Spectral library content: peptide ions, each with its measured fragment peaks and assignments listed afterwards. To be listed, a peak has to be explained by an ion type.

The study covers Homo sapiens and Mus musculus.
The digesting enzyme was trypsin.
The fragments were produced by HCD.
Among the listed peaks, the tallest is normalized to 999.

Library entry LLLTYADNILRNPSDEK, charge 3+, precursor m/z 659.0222
BEGIN PEAKS
[129.102, 369] [y1-H2O]
[130.086, 113] [y1-NH3]
[136.075, 244] [imm. Y]
[147.113, 328] [y1]
[187.145, 99] [int. LT-CO]
[197.129, 72] [int. LT-H2O]
[199.180, 999] [a2]
[215.139, 230] [int. LT]
[227.175, 622] [b2]
[258.145, 254] [y2-H2O]
[276.155, 231] [y2]
[340.258, 71] [b3]
[575.268, 93] [y5]
[650.832, 61] [y11++]
[686.346, 201] [y12++]
[767.877, 480] [y13++]
[809.393, 84] [y14-H2O++]
[818.402, 573] [y14++]
[845.417, 186] [y7]
[865.939, 97] [y15-H2O++]
[866.443, 126] [y15-H2O++ 13C]
[874.944, 736] [y15++]
[931.495, 157] [y16++]
[958.505, 148] [y8]
[1185.620, 84] [y10]
[1300.641, 88] [y11]
[1371.679, 77] [y12]
END PEAKS
How sure: 99%

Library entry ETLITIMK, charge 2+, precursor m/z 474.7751
BEGIN PEAKS
[129.102, 310] [y1-H2O]
[130.086, 166] [y1-NH3]
[147.113, 401] [y1]
[187.144, 226] [int. TL-CO]
[197.127, 80] [int. TL-H2O]
[199.180, 163] [int. LI-CO]
[203.102, 168] [a2]
[213.087, 245] [b2-H2O]
[215.139, 302] [int. TL]
[227.175, 83] [int. LI]
[231.097, 95] [b2]
[260.144, 52] [y2-H2O]
[278.153, 688] [y2]
[310.211, 193] [int. TLI-H2O]
[326.170, 102] [b3-H2O]
[328.223, 140] [int. TLI]
[346.181, 48] [int. TIM]
[391.239, 220] [y3]
[492.285, 999] [y4]
[540.302, 60] [b5-H2O]
[587.359, 39] [y5-H2O]
[605.369, 578] [y5]
[718.457, 308] [y6]
[819.496, 71] [y7]
END PEAKS
How sure: 99%